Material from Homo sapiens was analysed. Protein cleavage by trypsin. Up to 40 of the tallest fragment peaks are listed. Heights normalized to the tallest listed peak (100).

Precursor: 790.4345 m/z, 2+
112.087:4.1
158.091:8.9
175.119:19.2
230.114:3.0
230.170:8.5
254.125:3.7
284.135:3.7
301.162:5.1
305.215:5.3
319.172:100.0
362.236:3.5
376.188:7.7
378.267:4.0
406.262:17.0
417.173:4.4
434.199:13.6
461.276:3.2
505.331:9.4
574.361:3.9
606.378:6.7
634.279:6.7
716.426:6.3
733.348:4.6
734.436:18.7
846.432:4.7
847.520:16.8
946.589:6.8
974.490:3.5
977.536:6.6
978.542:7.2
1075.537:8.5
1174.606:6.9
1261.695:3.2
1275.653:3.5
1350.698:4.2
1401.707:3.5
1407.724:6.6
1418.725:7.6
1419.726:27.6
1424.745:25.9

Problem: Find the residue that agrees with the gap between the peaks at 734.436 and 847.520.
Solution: Measured gap 113.084 versus residue mass 113.084: a match to leucine or isoleucine (L/I).

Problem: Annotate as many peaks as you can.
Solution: imm. R-NH3 112.087; y1-NH3 158.091; y1 175.119; internal TQ 230.114; y3-H2O 301.162; intact tag 305.215; y3 319.172; a1 378.267; b1 406.262; y4-NH3 417.173; y4 434.199; b2 505.331; b3 606.378; y6 634.279; b4-H2O 716.426; y7 733.348; b4 734.436; y8 846.432; b5 847.520; b6 946.589; y9 974.490; y10 1075.537; y11 1174.606; b9 1261.695

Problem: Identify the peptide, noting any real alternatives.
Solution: (tmtpro)-TVTQLVAEDGSR
Confidence in the match: firm